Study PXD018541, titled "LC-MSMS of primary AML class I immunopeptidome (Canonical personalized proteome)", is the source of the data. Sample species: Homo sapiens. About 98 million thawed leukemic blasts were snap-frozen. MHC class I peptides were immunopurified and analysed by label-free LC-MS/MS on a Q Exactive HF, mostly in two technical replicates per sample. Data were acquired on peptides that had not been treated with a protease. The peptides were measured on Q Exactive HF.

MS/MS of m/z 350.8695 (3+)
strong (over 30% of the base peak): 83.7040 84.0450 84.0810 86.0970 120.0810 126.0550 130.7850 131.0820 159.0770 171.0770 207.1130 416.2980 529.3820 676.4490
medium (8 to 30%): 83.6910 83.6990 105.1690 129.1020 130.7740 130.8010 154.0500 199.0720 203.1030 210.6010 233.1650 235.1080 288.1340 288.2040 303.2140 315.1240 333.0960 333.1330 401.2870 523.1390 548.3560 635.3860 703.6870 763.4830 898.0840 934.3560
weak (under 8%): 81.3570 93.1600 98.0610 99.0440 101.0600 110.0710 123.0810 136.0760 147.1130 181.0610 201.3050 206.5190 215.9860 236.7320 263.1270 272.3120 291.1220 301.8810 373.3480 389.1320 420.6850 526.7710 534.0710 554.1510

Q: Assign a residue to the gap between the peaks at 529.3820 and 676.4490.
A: Taking the difference yields 147.0670, in agreement with phenylalanine (F), residue mass 147.0684.

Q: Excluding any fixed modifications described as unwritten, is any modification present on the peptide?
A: No modifications to list.

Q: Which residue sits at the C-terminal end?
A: K, lysine.

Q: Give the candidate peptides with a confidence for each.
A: ESASFLIRK
Certainty: 99%

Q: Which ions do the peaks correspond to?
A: E-H2O immonium (84.05), K-NH3 immonium (84.08), L/I immonium (86.10), F immonium (120.08), y1-H2O (129.10), y1 (147.11), b2-H2O (199.07), y2 (303.21), y3 (416.30), y4 (529.38), y5 (676.45), y6 (763.48)